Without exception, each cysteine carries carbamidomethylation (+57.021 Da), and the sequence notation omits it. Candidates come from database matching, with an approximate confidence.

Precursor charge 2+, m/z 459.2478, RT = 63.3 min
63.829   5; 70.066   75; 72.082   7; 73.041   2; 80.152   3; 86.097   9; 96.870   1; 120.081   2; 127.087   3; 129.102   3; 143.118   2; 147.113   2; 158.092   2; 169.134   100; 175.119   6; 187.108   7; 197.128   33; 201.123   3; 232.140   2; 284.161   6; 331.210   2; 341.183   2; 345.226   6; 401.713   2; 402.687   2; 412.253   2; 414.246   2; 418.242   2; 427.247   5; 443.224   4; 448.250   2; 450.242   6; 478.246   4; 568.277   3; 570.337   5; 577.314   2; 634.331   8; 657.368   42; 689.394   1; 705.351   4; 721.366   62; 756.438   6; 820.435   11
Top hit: PVSGVM(ox)VGR (confidence 0.99)
PTMs: oxidation on M6 | Formula: C38H68N12O12S | Mass error: +1.1 ppm | Explained intensity: 87% | Backbone bonds with an ion: 8 of 8 | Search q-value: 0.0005 | Neutral mass: 916.481 Da
Fragment annotation: 175.119: y1; 232.140: y2; 331.210: y3; 478.246: y4; 577.314: y5; 634.331: y6; 721.366: y7; 820.435: y8; 197.128: b2; 284.161: b3; 341.183: b4; 158.092: y1-NH3; 414.246: y4-CH4SO; 570.337: y6-CH4SO; 657.368: y7-CH4SO; 756.438: y8-CH4SO; 401.713: y8-H2O²⁺; 169.134: a2; 427.247: precursor-CH4SO²⁺; 450.242: precursor-H2O²⁺; 187.108: internal VS; 70.066: immonium P; 72.082: immonium V

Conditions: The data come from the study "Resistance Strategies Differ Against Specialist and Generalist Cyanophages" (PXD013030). Peptides were produced with trypsin as the protease. The spectra come from Q Exactive, and fragmentation was by HCD.